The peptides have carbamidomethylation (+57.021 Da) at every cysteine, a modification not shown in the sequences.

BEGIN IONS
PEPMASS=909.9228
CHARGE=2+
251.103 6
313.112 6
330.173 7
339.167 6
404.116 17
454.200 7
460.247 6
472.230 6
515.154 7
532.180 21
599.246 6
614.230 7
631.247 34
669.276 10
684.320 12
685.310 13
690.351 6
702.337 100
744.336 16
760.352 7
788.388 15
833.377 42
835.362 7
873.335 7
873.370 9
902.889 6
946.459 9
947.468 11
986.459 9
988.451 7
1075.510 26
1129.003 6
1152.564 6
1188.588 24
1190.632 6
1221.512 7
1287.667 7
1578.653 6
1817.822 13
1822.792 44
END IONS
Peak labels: 702.337 (y6); 833.377 (y7 +M); 946.459 (y8 +L); 1075.510 (y9 +E); 1188.588 (y10 +L); 1287.667 (y11 +V); 404.116 (b3 +DCQ); 532.180 (b4 +Q); 631.247 (b5 +V); 744.336 (b6 +L); 873.370 (b7 +E); 986.459 (b8 +L); 684.320 (y6-H2O); 685.310 (y6-NH3); 515.154 (b4-NH3); 614.230 (b5-NH3)
Possible sequences:
1. DCQQVLELMPENQSK (secure)
Modifications: only the fixed ones; Monoisotopic mass: 1817.8288 Da; Backbone bonds with an ion: 7 of 14; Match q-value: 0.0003; Precursor neutral mass: 1817.831 Da

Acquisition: Sampled organism(s): Mus musculus. The sample: material: sperm from caudal epididymis; time: 8 weeks old; multiplexed genotypes: Tmem232 knockout and wild type. The sample was digested using trypsin. Source instrument: timsTOF Pro. The peak lists were processed by MaxQuant, which moves fragments of known charge to their 1+ m/z.